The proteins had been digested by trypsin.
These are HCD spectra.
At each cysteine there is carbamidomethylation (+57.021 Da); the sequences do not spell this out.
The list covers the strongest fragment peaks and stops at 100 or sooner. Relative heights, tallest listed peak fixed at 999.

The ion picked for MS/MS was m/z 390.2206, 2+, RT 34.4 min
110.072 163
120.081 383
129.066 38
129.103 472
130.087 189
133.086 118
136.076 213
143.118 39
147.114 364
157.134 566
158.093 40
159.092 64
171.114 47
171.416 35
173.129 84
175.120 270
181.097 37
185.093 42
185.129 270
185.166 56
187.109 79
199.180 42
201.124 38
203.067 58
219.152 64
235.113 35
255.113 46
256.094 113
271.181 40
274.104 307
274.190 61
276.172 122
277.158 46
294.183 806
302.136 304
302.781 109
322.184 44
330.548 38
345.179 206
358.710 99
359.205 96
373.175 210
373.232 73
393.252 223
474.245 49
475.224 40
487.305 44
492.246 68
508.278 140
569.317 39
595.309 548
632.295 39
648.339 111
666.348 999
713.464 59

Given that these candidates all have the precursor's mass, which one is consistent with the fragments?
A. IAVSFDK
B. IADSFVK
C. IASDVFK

C
Per candidate, the matched b and y ions number 4 for A, 5 for B and 7 for C.

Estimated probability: 99%
Explained peaks: 147.114 [y_1]; 294.183 [y_2]; 393.252 [y_3]; 508.278 [y_4]; 595.309 [y_5]; 666.348 [y_6]; 185.129 [b_2]; 129.103 [y_1-H2O]; 130.087 [y_1-NH3]; 276.172 [y_2-H2O]; 277.158 [y_2-NH3]; 648.339 [y_6-H2O]; 157.134 [a_2]; 203.067 [int. SD]; 256.094 [int. ASD-H2O]; 274.104 [int. ASD]; 302.136 [int. SDV]; 373.175 [int. ASDV]; 120.081 [Imm-F]